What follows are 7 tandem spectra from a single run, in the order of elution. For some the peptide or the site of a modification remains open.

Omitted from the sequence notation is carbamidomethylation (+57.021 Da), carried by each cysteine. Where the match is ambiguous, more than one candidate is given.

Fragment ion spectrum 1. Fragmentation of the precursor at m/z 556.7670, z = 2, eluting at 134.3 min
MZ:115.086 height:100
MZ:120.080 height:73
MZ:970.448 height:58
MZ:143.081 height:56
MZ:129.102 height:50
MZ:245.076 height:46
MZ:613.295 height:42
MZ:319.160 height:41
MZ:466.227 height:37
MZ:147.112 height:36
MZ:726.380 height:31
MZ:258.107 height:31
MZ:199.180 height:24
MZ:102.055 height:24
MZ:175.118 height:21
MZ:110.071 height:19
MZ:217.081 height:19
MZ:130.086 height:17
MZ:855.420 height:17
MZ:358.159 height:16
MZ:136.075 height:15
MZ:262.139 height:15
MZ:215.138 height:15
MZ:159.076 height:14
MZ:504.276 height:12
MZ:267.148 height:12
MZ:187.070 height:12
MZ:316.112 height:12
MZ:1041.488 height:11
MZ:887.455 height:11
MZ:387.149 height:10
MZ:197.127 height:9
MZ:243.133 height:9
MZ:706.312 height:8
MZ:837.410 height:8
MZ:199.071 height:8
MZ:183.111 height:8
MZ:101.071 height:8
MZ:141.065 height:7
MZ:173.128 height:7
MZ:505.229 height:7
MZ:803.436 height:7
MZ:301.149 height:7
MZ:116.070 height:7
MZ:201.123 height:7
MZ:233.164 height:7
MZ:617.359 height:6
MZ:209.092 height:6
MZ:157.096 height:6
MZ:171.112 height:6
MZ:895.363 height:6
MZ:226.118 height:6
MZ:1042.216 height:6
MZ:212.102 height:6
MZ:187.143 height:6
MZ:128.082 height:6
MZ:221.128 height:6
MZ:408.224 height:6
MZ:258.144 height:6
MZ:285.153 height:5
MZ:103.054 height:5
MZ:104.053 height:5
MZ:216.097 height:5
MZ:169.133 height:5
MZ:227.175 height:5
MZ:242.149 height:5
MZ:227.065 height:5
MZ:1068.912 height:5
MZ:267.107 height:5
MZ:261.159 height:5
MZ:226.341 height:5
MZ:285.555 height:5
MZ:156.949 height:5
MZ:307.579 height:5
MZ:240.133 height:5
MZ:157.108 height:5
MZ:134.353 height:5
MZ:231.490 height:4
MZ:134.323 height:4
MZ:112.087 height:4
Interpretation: AADELFFGDK, very strong
Peaks accounted for: 147.112 is y1 | 262.139 is y2 | 319.160 is y3 | 466.227 is y4 | 613.295 is y5 | 726.380 is y6 | 855.420 is y7 | 970.448 is y8 | 1041.488 is y9 | 143.081 is b2 | 258.107 is b3 | 387.149 is b4 | 129.102 is y1-H2O | 130.086 is y1-NH3 | 301.149 is y3-H2O | 837.410 is y7-H2O | 115.086 is a2 | 159.076 is int(AD-CO) | 187.070 is int(AD) | 215.138 is int(EL-CO) | 217.081 is int(DE-CO) | 227.065 is int(DE-H2O) | 233.164 is int(LF-CO) | 243.133 is int(EL) | 245.076 is int(DE) | 261.159 is int(LF) | 316.112 is int(ADE) | 358.159 is int(DEL) | 408.224 is int(LFF) | 505.229 is int(DELF) | 102.055 is immonium E | 120.080 is immonium F

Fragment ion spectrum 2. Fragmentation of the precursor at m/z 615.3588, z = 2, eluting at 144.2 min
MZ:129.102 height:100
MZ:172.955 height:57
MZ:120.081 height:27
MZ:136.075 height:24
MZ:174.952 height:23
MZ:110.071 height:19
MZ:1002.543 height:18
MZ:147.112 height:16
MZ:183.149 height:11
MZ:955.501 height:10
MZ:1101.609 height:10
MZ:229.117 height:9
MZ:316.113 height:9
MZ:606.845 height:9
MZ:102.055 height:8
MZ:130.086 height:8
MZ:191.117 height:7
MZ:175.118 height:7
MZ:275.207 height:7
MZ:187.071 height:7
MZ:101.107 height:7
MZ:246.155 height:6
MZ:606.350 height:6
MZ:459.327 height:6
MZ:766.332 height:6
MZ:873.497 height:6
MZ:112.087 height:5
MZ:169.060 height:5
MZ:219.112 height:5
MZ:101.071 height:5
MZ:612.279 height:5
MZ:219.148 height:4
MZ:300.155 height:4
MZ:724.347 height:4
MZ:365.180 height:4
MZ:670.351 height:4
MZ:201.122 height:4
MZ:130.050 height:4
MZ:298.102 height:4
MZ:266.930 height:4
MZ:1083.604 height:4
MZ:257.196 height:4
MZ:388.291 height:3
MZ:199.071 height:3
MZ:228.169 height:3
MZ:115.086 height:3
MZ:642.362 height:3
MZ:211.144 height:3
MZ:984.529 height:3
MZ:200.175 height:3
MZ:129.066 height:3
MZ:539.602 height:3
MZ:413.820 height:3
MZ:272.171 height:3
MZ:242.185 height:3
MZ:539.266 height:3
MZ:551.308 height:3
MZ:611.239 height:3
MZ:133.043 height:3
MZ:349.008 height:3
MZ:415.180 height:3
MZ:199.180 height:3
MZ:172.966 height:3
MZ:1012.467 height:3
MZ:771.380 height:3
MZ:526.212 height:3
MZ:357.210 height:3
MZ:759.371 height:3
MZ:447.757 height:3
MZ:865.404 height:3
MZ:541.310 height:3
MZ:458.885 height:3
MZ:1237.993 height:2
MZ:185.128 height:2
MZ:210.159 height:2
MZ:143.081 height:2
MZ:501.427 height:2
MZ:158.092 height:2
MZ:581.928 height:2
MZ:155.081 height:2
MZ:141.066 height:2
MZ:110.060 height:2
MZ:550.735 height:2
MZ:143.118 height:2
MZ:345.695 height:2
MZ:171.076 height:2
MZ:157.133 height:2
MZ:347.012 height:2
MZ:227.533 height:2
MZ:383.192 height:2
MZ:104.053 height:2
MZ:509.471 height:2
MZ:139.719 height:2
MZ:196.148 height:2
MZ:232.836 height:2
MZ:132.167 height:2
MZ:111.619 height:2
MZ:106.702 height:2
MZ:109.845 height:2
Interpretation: KVEGEIDALKK, very strong
Peaks accounted for: 147.112 is y1 | 275.207 is y2 | 388.291 is y3 | 459.327 is y4 | 873.497 is y8 | 1002.543 is y9 | 1101.609 is y10 | 551.308 is y10++ | 228.169 is b2 | 357.210 is b3 | 771.380 is b7 | 955.501 is b9 | 1083.604 is b10 | 129.102 is y1-H2O | 130.086 is y1-NH3 | 257.196 is y2-H2O | 984.529 is y9-H2O | 210.159 is b2-H2O | 211.144 is b2-NH3 | 101.107 is a1 | 200.175 is a2 | 606.350 is parent-H2O++ | 606.845 is parent-NH3++ | 298.102 is int(EGE-H2O) | 300.155 is int(GEI) | 316.113 is int(EGE) | 415.180 is int(VEGE) | 102.055 is immonium E

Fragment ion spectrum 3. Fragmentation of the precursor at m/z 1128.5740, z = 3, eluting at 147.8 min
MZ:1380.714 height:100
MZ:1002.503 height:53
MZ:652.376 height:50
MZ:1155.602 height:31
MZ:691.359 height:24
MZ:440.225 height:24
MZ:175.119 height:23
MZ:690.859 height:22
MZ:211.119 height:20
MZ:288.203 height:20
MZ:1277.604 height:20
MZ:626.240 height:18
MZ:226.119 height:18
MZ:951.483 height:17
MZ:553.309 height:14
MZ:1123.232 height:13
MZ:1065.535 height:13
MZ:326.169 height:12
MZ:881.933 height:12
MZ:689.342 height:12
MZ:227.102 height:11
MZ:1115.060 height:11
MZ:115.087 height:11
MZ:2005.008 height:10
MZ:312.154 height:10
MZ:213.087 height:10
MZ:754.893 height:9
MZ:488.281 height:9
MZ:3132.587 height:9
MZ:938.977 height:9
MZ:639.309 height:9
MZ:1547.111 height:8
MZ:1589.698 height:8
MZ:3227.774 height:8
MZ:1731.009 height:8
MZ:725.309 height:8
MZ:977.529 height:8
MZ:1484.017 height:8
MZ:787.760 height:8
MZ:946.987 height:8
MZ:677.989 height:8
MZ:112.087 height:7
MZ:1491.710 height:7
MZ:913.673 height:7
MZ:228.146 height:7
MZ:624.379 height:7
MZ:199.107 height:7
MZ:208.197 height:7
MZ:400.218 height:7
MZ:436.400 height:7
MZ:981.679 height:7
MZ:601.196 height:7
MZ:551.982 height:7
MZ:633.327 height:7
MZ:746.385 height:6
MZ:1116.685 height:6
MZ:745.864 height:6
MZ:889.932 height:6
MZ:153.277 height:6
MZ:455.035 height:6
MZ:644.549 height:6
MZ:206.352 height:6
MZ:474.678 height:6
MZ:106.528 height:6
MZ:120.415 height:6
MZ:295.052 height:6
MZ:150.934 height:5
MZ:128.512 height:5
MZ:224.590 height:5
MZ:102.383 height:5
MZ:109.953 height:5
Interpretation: ARPDIVPSDGGPDVVESALQPQPEVVQDAEIR, strong
Peaks accounted for: 175.119 is y1 | 288.203 is y2 | 488.281 is y4 | 1155.602 is y10 | 1380.714 is y12 | 690.859 is y12++ | 754.893 is y13++ | 228.146 is b2 | 440.225 is b4 | 553.309 is b5 | 652.376 is b6 | 951.483 is b9 | 1065.535 is b11 | 1277.604 is b13 | 639.309 is b13++ | 881.933 is b18++ | 1002.503 is b20++ | 1115.060 is b22++ | 400.218 is y3-NH3 | 633.327 is y11-H2O++ | 211.119 is b2-NH3 | 624.379 is a6 | 199.107 is int(PE-CO) | 213.087 is int(PD) | 226.119 is int(QP) | 227.102 is int(PE) | 312.154 is int(PDV) | 326.169 is int(PDI) | 112.087 is immonium R-NH3 | 691.359 is y12++ isotope

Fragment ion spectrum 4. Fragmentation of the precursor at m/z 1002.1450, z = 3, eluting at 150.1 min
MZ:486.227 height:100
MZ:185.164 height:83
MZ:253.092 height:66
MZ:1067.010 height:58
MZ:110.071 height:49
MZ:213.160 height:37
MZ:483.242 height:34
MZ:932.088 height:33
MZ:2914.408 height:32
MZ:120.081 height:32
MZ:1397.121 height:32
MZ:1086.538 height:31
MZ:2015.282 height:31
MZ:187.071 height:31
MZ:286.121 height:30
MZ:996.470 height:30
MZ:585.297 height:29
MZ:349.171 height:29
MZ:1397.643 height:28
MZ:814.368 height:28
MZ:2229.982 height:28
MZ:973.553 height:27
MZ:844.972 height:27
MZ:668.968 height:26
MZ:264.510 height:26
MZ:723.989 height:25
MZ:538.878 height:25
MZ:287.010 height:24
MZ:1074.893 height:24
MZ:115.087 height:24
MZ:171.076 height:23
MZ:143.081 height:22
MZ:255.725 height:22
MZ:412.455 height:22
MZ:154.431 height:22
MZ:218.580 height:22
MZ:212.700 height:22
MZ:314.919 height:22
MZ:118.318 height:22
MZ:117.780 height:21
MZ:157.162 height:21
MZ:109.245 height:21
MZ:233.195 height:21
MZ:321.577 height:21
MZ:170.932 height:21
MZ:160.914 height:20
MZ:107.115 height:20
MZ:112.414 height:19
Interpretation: VIGEENTEPMGTSVVNNFDSSVLVHDSK, weak
Peaks accounted for: 349.171 is y3 | 486.227 is y4 | 585.297 is y5 | 1086.538 is y10 | 1067.010 is y20++ | 213.160 is b2 | 185.164 is a2 | 996.470 is parent-NH3+++ | 286.121 is int(PMG) | 110.071 is immonium H | 120.081 is immonium F

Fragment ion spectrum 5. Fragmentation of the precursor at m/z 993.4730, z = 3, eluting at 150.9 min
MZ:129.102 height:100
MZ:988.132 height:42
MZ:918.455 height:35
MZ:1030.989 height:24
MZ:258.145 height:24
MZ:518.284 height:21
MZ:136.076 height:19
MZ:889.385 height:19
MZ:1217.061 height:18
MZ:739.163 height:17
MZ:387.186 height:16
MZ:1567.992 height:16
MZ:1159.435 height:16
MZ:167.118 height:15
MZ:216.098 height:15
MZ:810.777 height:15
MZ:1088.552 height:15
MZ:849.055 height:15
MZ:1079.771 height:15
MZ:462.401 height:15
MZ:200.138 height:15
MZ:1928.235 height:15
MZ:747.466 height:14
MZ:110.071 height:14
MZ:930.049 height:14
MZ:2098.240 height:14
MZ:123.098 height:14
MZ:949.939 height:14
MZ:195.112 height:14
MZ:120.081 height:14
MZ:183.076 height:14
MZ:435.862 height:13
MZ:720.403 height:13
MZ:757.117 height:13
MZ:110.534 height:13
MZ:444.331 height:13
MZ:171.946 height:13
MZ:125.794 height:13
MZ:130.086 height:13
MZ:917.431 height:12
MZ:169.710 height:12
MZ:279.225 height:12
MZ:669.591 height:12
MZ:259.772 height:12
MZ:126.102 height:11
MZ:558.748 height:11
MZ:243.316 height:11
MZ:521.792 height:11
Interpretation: KMMQTENDLDKAQEDLAVANTNLEEK, weak
Peaks accounted for: 518.284 is y4 | 918.455 is y8 | 1088.552 is y10 | 889.385 is b15++ | 1030.989 is b18++ | 129.102 is y1-H2O | 130.086 is y1-NH3 | 258.145 is y2-H2O | 387.186 is y3-H2O

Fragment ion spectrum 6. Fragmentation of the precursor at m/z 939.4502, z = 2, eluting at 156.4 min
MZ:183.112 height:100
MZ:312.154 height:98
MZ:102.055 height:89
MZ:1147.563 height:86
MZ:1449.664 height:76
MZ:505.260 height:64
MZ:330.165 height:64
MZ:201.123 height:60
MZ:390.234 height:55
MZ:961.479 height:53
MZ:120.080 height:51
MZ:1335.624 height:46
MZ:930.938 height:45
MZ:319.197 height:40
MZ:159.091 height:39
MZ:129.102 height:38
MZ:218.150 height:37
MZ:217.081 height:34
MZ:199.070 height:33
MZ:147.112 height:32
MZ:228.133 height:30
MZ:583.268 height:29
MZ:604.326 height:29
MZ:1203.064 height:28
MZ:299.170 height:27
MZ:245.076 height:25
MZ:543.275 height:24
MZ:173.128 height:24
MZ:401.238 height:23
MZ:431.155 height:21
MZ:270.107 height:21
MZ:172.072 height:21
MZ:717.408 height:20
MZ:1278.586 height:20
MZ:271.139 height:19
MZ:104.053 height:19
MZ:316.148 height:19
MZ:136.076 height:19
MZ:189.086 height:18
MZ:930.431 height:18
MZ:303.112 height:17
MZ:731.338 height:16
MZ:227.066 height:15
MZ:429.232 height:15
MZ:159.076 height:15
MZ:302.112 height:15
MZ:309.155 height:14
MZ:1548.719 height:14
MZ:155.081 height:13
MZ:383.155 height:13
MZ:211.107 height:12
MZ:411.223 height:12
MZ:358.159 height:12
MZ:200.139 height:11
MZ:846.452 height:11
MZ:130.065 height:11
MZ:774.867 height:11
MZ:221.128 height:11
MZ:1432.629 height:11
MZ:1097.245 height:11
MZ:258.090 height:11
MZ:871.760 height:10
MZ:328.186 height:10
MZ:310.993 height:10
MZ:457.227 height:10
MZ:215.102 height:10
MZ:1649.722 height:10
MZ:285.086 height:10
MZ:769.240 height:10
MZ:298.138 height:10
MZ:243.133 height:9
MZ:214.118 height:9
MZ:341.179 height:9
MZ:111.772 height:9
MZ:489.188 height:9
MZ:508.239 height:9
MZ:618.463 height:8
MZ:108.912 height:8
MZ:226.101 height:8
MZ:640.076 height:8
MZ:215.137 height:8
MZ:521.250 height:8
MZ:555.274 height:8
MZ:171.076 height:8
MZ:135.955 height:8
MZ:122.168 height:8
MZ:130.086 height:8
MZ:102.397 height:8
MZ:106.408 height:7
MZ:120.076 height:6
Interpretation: LSEVNGMWDELVDATAK, very strong
Peaks accounted for: 147.112 is y1 | 218.150 is y2 | 319.197 is y3 | 390.234 is y4 | 505.260 is y5 | 604.326 is y6 | 717.408 is y7 | 846.452 is y8 | 961.479 is y9 | 1147.563 is y10 | 1278.586 is y11 | 1335.624 is y12 | 1449.664 is y13 | 1548.719 is y14 | 774.867 is y14++ | 201.123 is b2 | 330.165 is b3 | 429.232 is b4 | 543.275 is b5 | 731.338 is b7 | 129.102 is y1-H2O | 130.086 is y1-NH3 | 200.139 is y2-H2O | 1432.629 is y13-NH3 | 183.112 is b2-H2O | 312.154 is b3-H2O | 411.223 is b4-H2O | 583.268 is b6-NH3 | 173.128 is a2 | 401.238 is a4 | 930.938 is parent-NH3++ | 172.072 is int(NG) | 189.086 is int(SE-CO) | 199.070 is int(SE-H2O) | 214.118 is int(VN) | 215.102 is int(VD) | 215.137 is int(EL-CO) | 217.081 is int(SE) | 227.066 is int(DE-H2O) | 243.133 is int(EL) | 245.076 is int(DE) | 271.139 is int(VNG) | 298.138 is int(SEV-H2O) | 302.112 is int(WD) | 303.112 is int(NGM) | 316.148 is int(SEV) | 328.186 is int(LVD) | 358.159 is int(DEL) | 431.155 is int(WDE) | 457.227 is int(DELV) | 489.188 is int(NGMW) | 102.055 is immonium E | 104.053 is immonium M | 159.091 is immonium W

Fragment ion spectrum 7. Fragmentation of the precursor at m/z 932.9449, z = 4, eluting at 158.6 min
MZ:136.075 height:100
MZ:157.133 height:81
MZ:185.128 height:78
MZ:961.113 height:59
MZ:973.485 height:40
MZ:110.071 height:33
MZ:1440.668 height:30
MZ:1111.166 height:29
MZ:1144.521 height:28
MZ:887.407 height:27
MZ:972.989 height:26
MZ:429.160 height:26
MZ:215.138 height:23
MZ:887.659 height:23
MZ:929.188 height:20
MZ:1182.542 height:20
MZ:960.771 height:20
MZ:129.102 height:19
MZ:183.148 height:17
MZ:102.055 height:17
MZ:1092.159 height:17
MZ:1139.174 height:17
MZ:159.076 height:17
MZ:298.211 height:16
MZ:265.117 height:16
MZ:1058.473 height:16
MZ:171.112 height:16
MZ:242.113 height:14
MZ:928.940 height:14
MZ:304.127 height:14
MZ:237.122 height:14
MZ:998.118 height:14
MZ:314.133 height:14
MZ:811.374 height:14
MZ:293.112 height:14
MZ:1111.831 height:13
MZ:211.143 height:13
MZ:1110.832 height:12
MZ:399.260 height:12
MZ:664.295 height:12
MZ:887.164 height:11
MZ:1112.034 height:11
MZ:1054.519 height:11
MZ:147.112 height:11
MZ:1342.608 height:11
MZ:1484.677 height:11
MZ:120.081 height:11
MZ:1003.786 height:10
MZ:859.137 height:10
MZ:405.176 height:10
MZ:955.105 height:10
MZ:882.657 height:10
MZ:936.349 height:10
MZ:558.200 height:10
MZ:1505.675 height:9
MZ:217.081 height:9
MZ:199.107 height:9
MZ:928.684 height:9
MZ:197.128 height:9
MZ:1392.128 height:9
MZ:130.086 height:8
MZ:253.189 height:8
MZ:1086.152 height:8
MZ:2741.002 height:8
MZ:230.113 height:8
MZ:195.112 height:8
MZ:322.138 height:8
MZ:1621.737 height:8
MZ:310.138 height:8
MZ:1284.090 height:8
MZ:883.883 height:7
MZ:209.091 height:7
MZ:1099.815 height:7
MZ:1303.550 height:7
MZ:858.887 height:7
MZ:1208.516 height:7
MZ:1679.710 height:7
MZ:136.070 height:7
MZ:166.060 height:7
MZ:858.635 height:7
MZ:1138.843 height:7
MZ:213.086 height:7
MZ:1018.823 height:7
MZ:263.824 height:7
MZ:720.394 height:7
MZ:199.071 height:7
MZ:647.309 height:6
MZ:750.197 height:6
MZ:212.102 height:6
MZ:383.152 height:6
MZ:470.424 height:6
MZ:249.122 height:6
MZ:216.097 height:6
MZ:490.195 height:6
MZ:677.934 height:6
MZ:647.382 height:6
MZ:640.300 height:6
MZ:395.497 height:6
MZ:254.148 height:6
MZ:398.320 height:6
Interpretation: AIITGTYEPTDDETNYPILHGYTKEEIEQMEK, strong
Peaks accounted for: 147.112 is y1 | 664.295 is y5 | 1484.677 is y12 | 811.374 is y13++ | 972.989 is y16++ | 1054.519 is y17++ | 1284.090 is y21++ | 1392.128 is y23++ | 1440.668 is y24++ | 960.771 is y24+++ | 1003.786 is y25+++ | 1110.832 is y28+++ | 1144.521 is y29+++ | 858.635 is y29++++ | 185.128 is b2 | 298.211 is b3 | 399.260 is b4 | 720.394 is b7 | 1621.737 is b15 | 129.102 is y1-H2O | 130.086 is y1-NH3 | 157.133 is a2 | 928.684 is parent-NH3++++ | 304.127 is int(GTY-H2O) | 314.133 is int(PTD) | 322.138 is int(GTY) | 429.160 is int(PTDD) | 558.200 is int(PTDDE) | 102.055 is immonium E | 110.071 is immonium H | 136.075 is immonium Y | 858.887 is y29++++ isotope | 859.137 is y29++++ 2nd isotope | 928.940 is parent-NH3++++ isotope | 929.188 is parent-NH3++++ 2nd isotope | 961.113 is y24+++ isotope | 973.485 is y16++ isotope | 1111.166 is y28+++ isotope

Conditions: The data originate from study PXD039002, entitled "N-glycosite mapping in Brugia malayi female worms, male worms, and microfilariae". This one is from Brugia malayi. Sample conditions: material: whole worms; time: adult male; treatment: PNGase F deglycosylation in 18O water; extract: total tryptic peptides (no enrichment). Digest: trypsin. Spectra from Q Exactive.